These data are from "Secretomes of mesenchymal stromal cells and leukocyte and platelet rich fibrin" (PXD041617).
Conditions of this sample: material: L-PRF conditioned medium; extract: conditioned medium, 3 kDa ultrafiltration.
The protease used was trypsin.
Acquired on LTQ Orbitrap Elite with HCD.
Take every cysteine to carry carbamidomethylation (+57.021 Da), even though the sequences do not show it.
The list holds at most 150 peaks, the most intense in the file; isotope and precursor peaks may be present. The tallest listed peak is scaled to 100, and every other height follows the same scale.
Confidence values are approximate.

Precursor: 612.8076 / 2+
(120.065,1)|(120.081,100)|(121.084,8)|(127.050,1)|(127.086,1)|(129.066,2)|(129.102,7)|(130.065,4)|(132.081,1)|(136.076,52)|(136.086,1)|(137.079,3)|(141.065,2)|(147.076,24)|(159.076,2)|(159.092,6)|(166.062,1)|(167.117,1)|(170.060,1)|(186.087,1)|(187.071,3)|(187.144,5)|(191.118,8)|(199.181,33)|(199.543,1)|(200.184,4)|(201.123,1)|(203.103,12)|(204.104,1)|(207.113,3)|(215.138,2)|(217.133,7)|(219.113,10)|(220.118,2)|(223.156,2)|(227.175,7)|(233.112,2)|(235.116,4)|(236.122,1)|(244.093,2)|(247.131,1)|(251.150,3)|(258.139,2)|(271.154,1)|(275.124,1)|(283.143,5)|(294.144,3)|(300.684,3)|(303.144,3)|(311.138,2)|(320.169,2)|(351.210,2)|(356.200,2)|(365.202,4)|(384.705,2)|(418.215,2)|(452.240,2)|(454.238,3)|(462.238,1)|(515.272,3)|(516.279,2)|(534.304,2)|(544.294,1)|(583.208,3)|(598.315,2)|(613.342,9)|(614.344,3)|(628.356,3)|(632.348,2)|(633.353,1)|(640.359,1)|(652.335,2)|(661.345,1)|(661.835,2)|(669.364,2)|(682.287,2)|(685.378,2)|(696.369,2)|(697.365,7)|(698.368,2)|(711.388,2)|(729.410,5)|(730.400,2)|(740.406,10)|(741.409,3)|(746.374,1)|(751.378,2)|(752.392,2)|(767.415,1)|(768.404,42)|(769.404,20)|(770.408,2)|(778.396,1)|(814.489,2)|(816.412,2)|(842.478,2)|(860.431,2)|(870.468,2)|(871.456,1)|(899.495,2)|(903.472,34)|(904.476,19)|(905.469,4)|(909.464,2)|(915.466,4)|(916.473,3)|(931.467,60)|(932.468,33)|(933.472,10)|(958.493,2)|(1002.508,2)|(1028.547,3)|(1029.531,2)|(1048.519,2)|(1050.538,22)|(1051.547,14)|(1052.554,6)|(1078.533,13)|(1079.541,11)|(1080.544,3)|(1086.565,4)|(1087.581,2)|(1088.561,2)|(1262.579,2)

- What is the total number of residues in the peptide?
  Its length is 10 residues.

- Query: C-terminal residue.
  The residue is glycine (G).

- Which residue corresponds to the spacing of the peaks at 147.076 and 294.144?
  The gap equals 147.068 and corresponds to phenylalanine (F), which has a residue mass of 147.068.

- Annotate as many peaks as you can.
  147.08,y2 +AG
294.14,y3 +F
320.17,b2 +YR
534.30,b4 +LT
697.37,b5 +Y
768.40,b6 +A
384.71,b6^2
931.47,b7 +Y
1078.53,b8 +F
129.07,y2-H2O
303.14,b2-NH3
751.38,b6-NH3
740.41,a6
903.47,a7
1050.54,a8
187.14,int. LT-CO
191.12,int. FA-CO
215.14,int. LT
219.11,int. FA
283.14,int. YF-CO
311.14,int. YF
120.08,imm. F
136.08,imm. Y
121.08,imm. F M+1
137.08,imm. Y M+1
220.12,int. FA M+1
698.37,b5 M+1
741.41,a6 M+1
769.40,b6 M+1
770.41,b6 M+2
904.48,a7 M+1
932.47,b7 M+1
933.47,b7 M+2
1051.55,a8 M+1
1052.55,a8 M+2
1079.54,b8 M+1
1080.54,b8 M+2

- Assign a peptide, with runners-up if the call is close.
  YRLTYAYFAG
Confidence in the match: confident, 99%